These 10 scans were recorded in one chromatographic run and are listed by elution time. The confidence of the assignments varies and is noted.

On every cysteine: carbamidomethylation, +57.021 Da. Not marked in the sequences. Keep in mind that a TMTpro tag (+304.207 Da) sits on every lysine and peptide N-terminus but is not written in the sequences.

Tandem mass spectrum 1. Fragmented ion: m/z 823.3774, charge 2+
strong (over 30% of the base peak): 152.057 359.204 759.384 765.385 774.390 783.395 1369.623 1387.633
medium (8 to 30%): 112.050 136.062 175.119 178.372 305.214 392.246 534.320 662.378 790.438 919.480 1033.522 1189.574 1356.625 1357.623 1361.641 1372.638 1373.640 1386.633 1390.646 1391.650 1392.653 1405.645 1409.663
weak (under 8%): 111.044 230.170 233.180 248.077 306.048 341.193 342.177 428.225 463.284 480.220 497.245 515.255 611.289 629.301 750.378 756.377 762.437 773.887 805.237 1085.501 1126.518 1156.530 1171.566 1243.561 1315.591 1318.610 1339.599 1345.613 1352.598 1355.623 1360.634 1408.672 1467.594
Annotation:
  175.12 y1 +R
  359.20 y3 +PS
  392.25 b1 +S
  463.28 b2 +A
  534.32 b3 +A
  662.38 b4 +Q
  790.44 b5 +Q
  919.48 b6 +E
  1033.52 b7 +N
  341.19 y3-18
  342.18 y3-17
  428.23 y4-98
  515.26 y5-98
  629.30 y6-98
  1085.50 y10-98
  1156.53 y11-98
  1189.57 b9-98
  762.44 a5
  774.39 p-98^2
  305.21 intact tag
Candidate sequences:
#1 SAAQQENSS(ph)PSR [98%]

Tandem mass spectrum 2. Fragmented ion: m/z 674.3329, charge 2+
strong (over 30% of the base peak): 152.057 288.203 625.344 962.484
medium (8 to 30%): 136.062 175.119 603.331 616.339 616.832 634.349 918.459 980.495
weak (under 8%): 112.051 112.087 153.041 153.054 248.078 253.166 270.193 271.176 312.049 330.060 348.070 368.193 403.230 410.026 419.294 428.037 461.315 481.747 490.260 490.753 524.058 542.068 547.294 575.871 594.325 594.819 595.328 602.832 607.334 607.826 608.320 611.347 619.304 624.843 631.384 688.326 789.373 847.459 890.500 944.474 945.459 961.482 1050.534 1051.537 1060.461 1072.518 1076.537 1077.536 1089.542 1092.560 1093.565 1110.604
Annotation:
  175.12 y1 +R
  288.20 y2 +L
  403.23 y3 +D
  619.30 y5 +SE
  461.32 b1 +R
  1060.46 b6
  270.19 y2-18
  271.18 y2-17
  688.33 y6-98
  789.37 y7-98
  631.38 b3-98
  847.46 b5-98
  962.48 b6-98
  481.75 b6-98^2
  625.34 p-98^2
  112.09 R-17 immonium
Candidate sequences:
#1 RTS(ph)SEDLR [80%]
#2 RT(ph)SSEDLR [15%]

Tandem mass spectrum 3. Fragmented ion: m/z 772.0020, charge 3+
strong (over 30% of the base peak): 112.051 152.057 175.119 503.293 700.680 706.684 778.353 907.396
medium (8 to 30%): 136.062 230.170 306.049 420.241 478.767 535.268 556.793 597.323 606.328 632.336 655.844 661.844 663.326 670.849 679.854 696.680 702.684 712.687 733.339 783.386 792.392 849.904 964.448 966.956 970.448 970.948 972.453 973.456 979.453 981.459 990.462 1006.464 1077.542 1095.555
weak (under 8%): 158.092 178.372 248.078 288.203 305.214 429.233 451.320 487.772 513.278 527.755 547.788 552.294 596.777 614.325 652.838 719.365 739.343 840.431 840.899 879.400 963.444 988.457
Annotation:
  175.12 y1 +R
  288.20 y2 +I
  503.29 y5 +GGT
  632.34 y6 +E
  527.76 y9^2 +VRS(ph)
  420.24 b1 +D
  535.27 b2 +D
  663.33 b3 +Q
  778.35 b4 +D
  907.40 b5 +E
  1006.46 b6 +V
  158.09 y1-17
  614.33 y6-18
  429.23 y8-98^2
  478.77 y9-98^2
  988.46 b6-18
  879.40 a5
  739.34 p-98^3
  305.21 intact tag
Candidate sequences:
#1 DDQDEVSS(ph)VRS(ph)EGGTIR [65%]
#2 DDQDEVS(ph)SVRS(ph)EGGTIR [25%]
#3 DDQDEVS(ph)S(ph)VRSEGGTIR [10%]

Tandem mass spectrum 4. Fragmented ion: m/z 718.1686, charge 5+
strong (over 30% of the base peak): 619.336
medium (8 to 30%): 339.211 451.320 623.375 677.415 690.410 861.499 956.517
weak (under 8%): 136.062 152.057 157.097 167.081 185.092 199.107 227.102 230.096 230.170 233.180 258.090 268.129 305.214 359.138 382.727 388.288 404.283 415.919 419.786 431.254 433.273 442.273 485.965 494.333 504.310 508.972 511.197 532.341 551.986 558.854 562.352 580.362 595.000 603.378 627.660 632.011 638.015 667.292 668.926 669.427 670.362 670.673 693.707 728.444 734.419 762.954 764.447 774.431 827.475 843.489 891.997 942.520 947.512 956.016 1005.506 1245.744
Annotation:
  451.32 y1 +K
  580.36 y2 +E
  677.42 y3 +P
  339.21 y3^2
  764.45 y4 +S
  382.73 y4^2
  861.50 y5 +P
  431.25 y5^2
  442.27 b1 +H
  494.33 b3^2 +IK
  558.85 b4^2 +E
  1245.74 b5 +E
  623.38 b5^2
  415.92 b5^3
  728.44 b7^2 +PL
  485.97 b7^3
  627.66 b10^3 +S(ph)EE
  1005.51 b11^2 +E
  670.67 b11^3
  562.35 y2-18
  843.49 y5-18
  762.95 b8-98^2
  827.48 b9-98^2
  892.00 b10-98^2
  956.52 b11-98^2
  359.14 internal PCT
  305.21 intact tag
Candidate sequences:
#1 HIKEEPLS(ph)EEEPCTSTAVPSPEK [99%]

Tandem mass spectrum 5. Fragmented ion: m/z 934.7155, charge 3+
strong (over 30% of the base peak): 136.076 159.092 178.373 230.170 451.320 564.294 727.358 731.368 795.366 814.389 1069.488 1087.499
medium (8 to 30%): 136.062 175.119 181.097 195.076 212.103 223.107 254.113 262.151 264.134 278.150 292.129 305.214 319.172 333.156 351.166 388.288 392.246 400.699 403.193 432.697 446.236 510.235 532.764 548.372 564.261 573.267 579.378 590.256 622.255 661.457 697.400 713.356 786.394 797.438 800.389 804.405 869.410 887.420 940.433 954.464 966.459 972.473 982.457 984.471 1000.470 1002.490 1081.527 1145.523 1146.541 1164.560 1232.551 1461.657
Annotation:
  175.12 y1 +R
  262.15 y2 +S
  510.24 y4 +TM(ox)
  795.37 y7 +PST
  622.26 y11^2
  564.29 b3 +GSD
  727.36 b4 +Y
  814.39 b5 +S
  1000.47 b6 +W
  1087.50 b7 +S
  446.24 y4-64
  731.37 y7-64
  432.70 y8-98^2
  1145.52 y11-98
  573.27 y11-98^2
  590.26 y11-64^2
  982.46 b6-18
  1069.49 b7-18
  1232.55 b8-18
  1461.66 b10-98
  786.39 a5
  972.47 a6
  264.13 internal YQ-28
  292.13 internal YQ
  136.08 Y immonium
  159.09 W immonium
  305.21 intact tag
Candidate sequences:
#1 GSDYSWSYQT(ph)PPSS(ph)PSTTM(ox)SR [90%]
#2 GSDYSWSYQT(ph)PPS(ph)SPSTTM(ox)SR [5%]

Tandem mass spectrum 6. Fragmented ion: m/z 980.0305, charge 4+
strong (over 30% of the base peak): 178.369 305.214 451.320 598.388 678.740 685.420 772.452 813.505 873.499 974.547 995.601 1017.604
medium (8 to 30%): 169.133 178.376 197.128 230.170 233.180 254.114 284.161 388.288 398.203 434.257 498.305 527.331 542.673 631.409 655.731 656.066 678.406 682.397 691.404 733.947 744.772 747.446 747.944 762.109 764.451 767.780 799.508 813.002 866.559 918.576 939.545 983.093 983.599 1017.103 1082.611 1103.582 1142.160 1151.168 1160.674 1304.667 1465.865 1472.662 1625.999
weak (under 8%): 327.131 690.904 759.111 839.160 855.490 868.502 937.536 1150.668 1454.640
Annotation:
  451.32 y1 +K
  598.39 y2 +F
  685.42 y3 +S
  772.45 y4 +S
  873.50 y5 +T
  974.55 y6 +T
  1103.58 y7 +E
  1304.67 y9 +SN
  434.26 b1 +E
  866.56 b2 +K
  995.60 b3 +E
  498.31 b3^2
  1626.00 b6 +PTK
  813.51 b6^2
  542.67 b6^3
  918.58 b8^2 +PL
  983.09 b9^2 +E
  655.73 b9^3
  855.49 y5-18
  1017.60 b10-98^2
  169.13 internal PV-28
  197.13 internal PV
  284.16 internal SPV
  398.20 internal PVSN
  631.41 internal PTK
  305.21 intact tag
  656.07 b9^3+i
  983.60 b9^2+i
Candidate sequences:
#1 EKEPTKPLES(ph)PTSPVSNETTSSFK [80%]
#2 EKEPTKPLESPTS(ph)PVSNETTSSFK [15%]

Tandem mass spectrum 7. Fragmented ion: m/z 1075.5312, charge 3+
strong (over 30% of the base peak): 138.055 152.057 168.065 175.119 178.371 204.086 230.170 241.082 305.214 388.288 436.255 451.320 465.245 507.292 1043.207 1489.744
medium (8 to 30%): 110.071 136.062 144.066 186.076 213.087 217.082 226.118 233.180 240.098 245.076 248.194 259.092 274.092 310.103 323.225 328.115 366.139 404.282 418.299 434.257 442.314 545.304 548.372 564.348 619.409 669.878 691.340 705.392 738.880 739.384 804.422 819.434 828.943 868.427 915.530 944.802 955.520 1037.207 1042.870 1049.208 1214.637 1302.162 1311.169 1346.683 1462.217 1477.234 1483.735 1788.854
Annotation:
  175.12 y1 +R
  545.30 y4 +QIE
  955.52 y8
  1214.64 y11 +AST
  1489.74 y14 +SST
  1788.85 y17 +PSD
  436.26 b1 +M
  507.29 b2 +A
  705.39 b4 +PT
  915.53 b6 +PI
  868.43 b13^2
  669.88 b10-98^2
  819.43 b13-98^2
  1042.87 p-98^3
  305.21 intact tag
Candidate sequences:
#1 MAPTPIPTRS(ph)PSDSSTASTPIAEQIER [85%]
#2 MAPTPIPT(ph)RSPSDSSTASTPIAEQIER [5%]

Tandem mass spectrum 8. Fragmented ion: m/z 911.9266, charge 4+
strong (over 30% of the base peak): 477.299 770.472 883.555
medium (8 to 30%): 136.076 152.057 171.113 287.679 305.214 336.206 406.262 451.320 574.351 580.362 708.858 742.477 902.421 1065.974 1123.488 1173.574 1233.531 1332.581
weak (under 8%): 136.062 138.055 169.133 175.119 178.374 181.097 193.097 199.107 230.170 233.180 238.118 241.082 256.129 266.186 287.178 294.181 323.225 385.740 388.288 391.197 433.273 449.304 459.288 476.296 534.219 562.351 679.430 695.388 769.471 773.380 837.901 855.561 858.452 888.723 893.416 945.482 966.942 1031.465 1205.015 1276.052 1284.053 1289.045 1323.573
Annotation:
  451.32 y1 +K
  580.36 y2 +E
  695.39 y3 +D
  858.45 y4 +Y
  945.48 y5 +S
  1173.57 y7 +PM
  708.86 y9^2 +SR
  773.38 y10^2 +E
  837.90 y11^2 +E
  902.42 y12^2 +E
  966.94 y13^2 +E
  1031.47 y14^2 +E
  406.26 b1 +T
  477.30 b2 +A
  574.35 b3 +P
  770.47 b5 +PV
  883.56 b6 +L
  562.35 y2-18
  893.42 y12-18^2
  1065.97 y15-98^2
  1123.49 y16-98^2
  1205.02 y17-98^2
  1233.53 y18-98^2
  1284.05 y19-98^2
  1332.58 y20-98^2
  459.29 b2-18
  449.30 a2
  742.48 a5
  855.56 a6
  171.11 internal PT-28
  181.10 internal PT-18
  199.11 internal PT
  238.12 internal PTG-18
  256.13 internal PTG
  294.18 internal PPV
  534.22 internal PTGYD
  136.08 Y immonium
  305.21 intact tag
Candidate sequences:
#1 TAPPVLPTGYDS(ph)EEEEESRPMSYDEK [99%]

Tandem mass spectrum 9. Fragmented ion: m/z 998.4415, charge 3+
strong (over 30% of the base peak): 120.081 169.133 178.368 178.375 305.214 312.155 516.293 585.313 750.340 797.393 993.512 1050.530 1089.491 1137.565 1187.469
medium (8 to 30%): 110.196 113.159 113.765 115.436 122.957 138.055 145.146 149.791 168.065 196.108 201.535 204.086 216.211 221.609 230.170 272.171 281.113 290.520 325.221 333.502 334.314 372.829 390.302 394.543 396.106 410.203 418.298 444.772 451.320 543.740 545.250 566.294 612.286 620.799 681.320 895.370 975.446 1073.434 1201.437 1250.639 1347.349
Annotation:
  272.17 y2 +PR
  516.29 y4 +PF
  895.37 y7 +PDS(ph)
  566.29 b2 +TC
  681.32 b3 +D
  1073.43 b6 +S(ph)PQ
  1187.47 b7 +N
  585.31 y5-98
  797.39 y7-98
  993.51 y9-98
  1050.53 y10-98
  1137.57 y11-98
  750.34 b4-98
  975.45 b6-98
  1089.49 b7-98
  312.16 internal PVD
  120.08 F immonium
  305.21 intact tag
Candidate sequences:
#1 TCDS(ph)PQNPVDFISGPVPDS(ph)PFPR [99%]

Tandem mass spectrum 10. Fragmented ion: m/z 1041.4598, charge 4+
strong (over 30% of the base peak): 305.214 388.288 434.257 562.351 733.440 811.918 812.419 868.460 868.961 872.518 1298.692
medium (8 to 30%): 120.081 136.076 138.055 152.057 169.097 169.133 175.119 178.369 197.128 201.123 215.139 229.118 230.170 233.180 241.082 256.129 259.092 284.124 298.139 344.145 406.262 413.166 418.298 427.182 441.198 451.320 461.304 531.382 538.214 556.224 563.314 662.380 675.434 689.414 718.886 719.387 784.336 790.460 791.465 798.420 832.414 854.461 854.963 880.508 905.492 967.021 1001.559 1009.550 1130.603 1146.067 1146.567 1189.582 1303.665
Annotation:
  175.12 y1 +R
  563.31 y5
  662.38 y6 +V
  872.52 y8 +PL
  1001.56 y9 +E
  1130.60 y10 +E
  1298.69 y12 +PA
  418.30 b1 +L
  531.38 b2 +I
  733.44 b4 +SD
  880.51 b5 +F
  1009.55 b6 +E
  298.14 internal EPA
  427.18 internal EEPA
  120.08 F immonium
  136.08 Y immonium
  305.21 intact tag
Candidate sequences:
#1 LISDFEDT(ph)DGEGGAYT(ph)DNELEEPAEEPLVSSITR [50%]
#2 LISDFEDT(ph)DGEGGAY(ph)TDNELEEPAEEPLVSSITR [30%]
#3 LISDFEDTDGEGGAY(ph)T(ph)DNELEEPAEEPLVSSITR [10%]

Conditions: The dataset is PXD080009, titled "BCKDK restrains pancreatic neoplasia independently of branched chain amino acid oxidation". Taxonomy: Mus musculus. Experimental condition: material: pancreas tissue; extract: phosphopeptide enrichment (Fe-NTA). enzyme=trypsin. The peptide ions were fragmented by HCD; the mass spectrometer was Orbitrap Fusion Lumos.